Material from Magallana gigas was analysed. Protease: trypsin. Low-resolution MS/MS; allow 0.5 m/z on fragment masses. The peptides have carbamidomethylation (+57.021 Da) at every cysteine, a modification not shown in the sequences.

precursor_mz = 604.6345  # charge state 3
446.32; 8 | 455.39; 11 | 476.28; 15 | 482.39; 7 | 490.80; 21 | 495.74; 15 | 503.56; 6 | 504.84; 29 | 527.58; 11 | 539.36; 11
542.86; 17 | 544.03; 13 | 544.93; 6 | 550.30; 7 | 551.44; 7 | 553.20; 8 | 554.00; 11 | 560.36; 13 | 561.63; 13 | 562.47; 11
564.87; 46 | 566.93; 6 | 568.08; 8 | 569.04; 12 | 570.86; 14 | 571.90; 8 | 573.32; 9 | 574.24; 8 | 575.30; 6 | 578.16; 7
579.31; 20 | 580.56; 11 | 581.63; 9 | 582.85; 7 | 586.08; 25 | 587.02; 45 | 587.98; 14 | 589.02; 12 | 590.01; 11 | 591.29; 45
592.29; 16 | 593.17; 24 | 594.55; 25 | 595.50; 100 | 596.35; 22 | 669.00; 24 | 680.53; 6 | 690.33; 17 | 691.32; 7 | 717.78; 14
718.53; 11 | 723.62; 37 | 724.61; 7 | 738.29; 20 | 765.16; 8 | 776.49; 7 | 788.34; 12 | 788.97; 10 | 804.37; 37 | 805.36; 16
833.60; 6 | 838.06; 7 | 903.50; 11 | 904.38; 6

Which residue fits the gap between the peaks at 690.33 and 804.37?
Subtraction gives 114.04, which matches the residue mass of asparagine (N) (114.04).

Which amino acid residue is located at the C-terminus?
Lysine [K].

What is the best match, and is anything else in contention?
HVNKDVSEVNVDSQNK, almost certain, 99%

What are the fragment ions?
| m/z | ion |
|---|---|
| 455.39 | b8++ |
| 476.28 | y4+ |
| 504.84 | b9++ |
| 560.36 | y10++ |
| 573.32 | y5-H2O+ |
| 591.29 | y5+ |
| 592.29 | y5+ iso1 |
| 669.00 | b12++ |
| 690.33 | y6+ |
| 691.32 | y6+ iso1 |
| 776.49 | b14++ |
| 788.34 | y14++ |
| 804.37 | y7+ |
| 805.36 | y7+ iso1 |
| 833.60 | b15++ |
| 838.06 | y15++ |
| 903.50 | y8+ |
| 904.38 | y8+ iso1 |

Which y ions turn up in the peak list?
y4, y5, y6, y7, y8, y10, y14 and y15.

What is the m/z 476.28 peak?
At m/z 476.28: y4+, corresponding to the last 4 residues (SQNK), charge 1+.

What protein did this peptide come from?
ES1-like protein, mitochondrial (CGI_10018508, K1RPZ2), residues 856 to 871.